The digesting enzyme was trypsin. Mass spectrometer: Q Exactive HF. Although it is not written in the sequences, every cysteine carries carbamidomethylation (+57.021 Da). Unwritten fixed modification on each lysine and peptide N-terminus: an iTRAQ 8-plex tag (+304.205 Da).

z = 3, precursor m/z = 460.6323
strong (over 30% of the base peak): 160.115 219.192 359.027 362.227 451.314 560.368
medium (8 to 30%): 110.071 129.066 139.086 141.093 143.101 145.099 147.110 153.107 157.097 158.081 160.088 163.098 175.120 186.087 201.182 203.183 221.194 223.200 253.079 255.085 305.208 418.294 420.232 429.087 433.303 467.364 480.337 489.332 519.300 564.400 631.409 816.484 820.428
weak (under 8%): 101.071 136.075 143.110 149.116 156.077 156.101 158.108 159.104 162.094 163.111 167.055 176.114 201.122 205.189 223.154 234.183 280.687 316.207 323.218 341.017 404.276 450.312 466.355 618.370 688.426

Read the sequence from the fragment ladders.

From precursor m/z 460.6323 and charge 3+, the neutral mass comes to 1378.875 Da.

b ladder (N-terminus first), start = proton (1.007):
b1 418.294: +417.287 = L/I with the terminal +304.21
b2 489.332: +71.038 = A
b3 560.368: +71.036 = A
b4 631.409: +71.041 = A
b5 688.426: +57.017 = G
b6 816.484: +128.058 = Q
Last b ion to MH+ minus water: 545.39 = perhaps K(+304.21) + L/I (order unknown)

Result: LAAAGQ[gap 545.39], incomplete where a mass is shown. L is written for L/I.

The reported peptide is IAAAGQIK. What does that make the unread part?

IK[+304.2054] weighs 545.384, for the gap of 545.39.
The peptide's calculated mass is 1378.876 Da.

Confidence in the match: very strong, 99%
Interpreted peaks:
  101.071 Imm-Q
  418.294 b1
  433.303 y1-H2O
  451.314 y1
  489.332 b2
  560.368 b3
  564.400 y2
  631.409 b4
  688.426 b5
  816.484 b6